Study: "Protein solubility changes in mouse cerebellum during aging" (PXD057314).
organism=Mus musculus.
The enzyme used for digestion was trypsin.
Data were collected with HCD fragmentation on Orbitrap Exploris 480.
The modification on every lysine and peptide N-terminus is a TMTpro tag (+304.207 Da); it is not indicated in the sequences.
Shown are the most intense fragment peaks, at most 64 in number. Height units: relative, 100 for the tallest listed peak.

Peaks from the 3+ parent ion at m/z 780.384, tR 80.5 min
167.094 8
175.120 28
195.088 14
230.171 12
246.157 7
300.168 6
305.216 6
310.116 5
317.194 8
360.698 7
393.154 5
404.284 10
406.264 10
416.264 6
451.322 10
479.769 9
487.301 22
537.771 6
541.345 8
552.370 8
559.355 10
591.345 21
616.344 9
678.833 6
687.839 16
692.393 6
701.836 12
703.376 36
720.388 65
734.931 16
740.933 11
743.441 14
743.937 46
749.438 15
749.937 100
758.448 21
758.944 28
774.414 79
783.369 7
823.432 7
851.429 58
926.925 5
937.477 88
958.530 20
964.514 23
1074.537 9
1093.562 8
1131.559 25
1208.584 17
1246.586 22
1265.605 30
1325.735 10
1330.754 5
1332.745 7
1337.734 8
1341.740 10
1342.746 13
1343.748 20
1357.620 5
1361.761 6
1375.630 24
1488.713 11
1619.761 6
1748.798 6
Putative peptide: TGQEMIEDGHYASEAVAAR
Posterior probability: 99%
Modifications: only the fixed ones
Elemental formula: C92[13C]7H156N26[15N]2O35S
Calculated mass: 2338.1184 Da
Intensity explained: 61%
Organism: Mus musculus
Precursor neutral mass: 2338.130 Da
Stretches of unproven order: G2-Q3
Labelled peaks: 175.120 [y_1], 246.157 [y_2], 317.194 [y_3], 416.264 [y_4], 487.301 [y_5], 616.344 [y_6], 703.376 [y_7], 774.414 [y_8], 937.477 [y_9], 1074.537 [y_10], 537.771 [y_10^2], 1131.559 [y_11], 1246.586 [y_12], 1375.630 [y_13], 1488.713 [y_14], 1619.761 [y_15], 1748.798 [y_16], 406.264 [b_1], 591.345 [b_3], 720.388 [b_4], 851.429 [b_5], 964.514 [b_6], 1093.562 [b_7], 1208.584 [b_8], 1265.605 [b_9], 701.836 [b_10^2], 783.369 [b_11^2], 926.925 [b_14^2], 300.168 [y_3-17], 1357.620 [y_13-18], 692.393 [a_4], 823.432 [a_5], 167.094 [int GH-28], 195.088 [int GH], 310.116 [int DGH], 305.216 [whole tag]